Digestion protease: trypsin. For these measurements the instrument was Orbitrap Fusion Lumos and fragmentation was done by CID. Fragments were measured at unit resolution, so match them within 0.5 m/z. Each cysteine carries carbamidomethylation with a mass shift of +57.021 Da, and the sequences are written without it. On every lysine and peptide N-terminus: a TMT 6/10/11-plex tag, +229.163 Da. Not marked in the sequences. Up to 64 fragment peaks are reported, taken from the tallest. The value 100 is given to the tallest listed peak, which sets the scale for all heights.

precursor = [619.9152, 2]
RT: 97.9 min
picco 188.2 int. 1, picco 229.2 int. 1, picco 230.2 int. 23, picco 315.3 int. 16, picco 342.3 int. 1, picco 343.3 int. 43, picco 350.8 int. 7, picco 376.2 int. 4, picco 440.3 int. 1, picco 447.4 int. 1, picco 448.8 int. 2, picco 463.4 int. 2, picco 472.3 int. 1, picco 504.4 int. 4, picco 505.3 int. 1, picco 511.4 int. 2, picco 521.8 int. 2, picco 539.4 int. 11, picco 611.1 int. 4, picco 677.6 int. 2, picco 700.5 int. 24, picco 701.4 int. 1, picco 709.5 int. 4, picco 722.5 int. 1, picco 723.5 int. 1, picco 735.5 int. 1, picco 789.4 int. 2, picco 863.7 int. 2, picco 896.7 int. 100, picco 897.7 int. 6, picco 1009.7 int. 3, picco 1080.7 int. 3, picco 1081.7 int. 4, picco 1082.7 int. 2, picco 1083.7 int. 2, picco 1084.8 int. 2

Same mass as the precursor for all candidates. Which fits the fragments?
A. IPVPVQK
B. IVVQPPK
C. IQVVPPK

Answer: A
Matches among the b and y ions: 11 for A, 5 for B and 5 for C.

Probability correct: 98%
Explained peaks: 896.7: y6 | 343.3: b1 | 700.5: y4 | 315.3: a1 | 539.4: b3 | 350.8: y4(2+) | 897.7: y6+i | 504.4: y2 | 611.1: precursor-H2O(2+) | 376.2: y1 | 863.7: b6 | 511.4: a3 | 735.5: b5 | 701.4: y4+i | 505.3: y2+i